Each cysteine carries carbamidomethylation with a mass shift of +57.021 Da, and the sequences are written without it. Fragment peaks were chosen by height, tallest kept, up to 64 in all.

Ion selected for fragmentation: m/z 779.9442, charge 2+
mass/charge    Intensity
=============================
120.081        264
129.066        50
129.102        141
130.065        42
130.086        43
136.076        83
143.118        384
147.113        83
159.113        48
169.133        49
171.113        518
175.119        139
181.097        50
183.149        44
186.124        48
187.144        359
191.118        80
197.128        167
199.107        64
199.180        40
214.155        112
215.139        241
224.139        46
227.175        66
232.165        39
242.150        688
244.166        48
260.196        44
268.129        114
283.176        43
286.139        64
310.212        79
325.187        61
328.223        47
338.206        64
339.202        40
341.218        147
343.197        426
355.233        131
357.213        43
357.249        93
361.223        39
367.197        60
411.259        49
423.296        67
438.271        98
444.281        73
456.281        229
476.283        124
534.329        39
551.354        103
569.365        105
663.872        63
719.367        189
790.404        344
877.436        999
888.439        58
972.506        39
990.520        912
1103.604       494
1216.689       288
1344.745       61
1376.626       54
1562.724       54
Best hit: TLQLLLSANESTLR [firm]
Modifications: none
Formula: C67H119N19O23
Share of listed intensity explained: 66%
Bond coverage: 9 of 13
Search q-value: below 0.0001
Neutral mass: 1557.874 Da
Order not fixed by the main ion series: T1-L2, N9-E10, S11-L13
Labelled peaks: [(877.44, "y8"), (990.52, "y9"), (242.15, "internal LQ"), (1103.60, "y10"), (343.20, "b3"), (187.14, "a2"), (790.40, "y7"), (1216.69, "y11"), (215.14, "b2"), (456.28, "b4"), (719.37, "y6"), (197.13, "b2-H2O"), (175.12, "y1"), (355.23, "internal LQL"), (476.28, "y4"), (214.16, "internal LQ-CO"), (569.37, "b5"), (551.35, "b5-H2O"), (438.27, "b4-H2O"), (227.18, "internal LL"), (663.87, "y12-H2O^2"), (1344.75, "y12"), (325.19, "b3-H2O"), (199.18, "internal LL-CO"), (972.51, "y9-H2O")]

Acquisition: Sample origin: Dicentrarchus labrax. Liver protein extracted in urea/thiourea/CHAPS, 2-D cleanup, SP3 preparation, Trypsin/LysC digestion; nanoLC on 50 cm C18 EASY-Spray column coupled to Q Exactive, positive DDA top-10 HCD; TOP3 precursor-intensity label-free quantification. Recorded for this sample: material: liver; time: 85 days of feeding. Proteins were cut into peptides with trypsin. Acquired on Q Exactive.